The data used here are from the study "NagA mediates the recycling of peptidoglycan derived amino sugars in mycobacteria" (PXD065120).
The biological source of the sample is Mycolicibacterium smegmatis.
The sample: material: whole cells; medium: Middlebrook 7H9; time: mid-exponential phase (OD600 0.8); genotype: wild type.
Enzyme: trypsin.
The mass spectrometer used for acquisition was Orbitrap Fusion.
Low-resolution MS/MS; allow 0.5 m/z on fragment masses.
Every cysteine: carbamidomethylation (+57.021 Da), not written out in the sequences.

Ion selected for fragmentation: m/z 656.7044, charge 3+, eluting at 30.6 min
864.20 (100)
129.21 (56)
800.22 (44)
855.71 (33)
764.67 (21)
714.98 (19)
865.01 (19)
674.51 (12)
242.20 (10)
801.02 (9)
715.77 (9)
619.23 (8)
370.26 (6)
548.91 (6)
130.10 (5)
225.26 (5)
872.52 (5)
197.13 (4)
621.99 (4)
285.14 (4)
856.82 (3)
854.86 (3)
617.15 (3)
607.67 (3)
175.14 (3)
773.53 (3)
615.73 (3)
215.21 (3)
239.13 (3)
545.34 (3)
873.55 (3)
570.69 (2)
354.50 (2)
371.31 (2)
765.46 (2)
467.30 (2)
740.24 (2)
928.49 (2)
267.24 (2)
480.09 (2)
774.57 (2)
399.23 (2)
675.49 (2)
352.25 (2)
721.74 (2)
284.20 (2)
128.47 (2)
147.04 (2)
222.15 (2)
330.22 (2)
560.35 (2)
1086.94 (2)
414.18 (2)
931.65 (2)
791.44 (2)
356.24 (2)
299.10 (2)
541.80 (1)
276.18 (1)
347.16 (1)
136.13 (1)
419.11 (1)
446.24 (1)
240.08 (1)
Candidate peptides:
1) LKQAVGERVDVVGGNVATR (prob. 99%)
Modifications: none
Molecular formula: C83H146N28O27
Intensity explained: 52%
Cleavages seen: 11 of 18
Protein match: Inosine-5'-monophosphate dehydrogenase (guaB, I7G4D6)
Position in protein: 334-352
Order not shown by the fragments: L1-K2, G6-E7, R8-D10, N15-A17
Ions assigned: 175.14: y1, 276.18: y2, 560.35: y5, 674.51: y7, 773.53: y8, 872.52: y9, 621.99: y12^2+, 714.98: y14^2+, 764.67: y15^2+, 800.22: y16^2+, 864.20: y17^2+, 242.20: b2, 370.26: b3, 548.91: b10^2+, 225.26: b2-NH3, 352.25: b3-H2O, 675.49: y7 iso1, 873.55: y9 iso1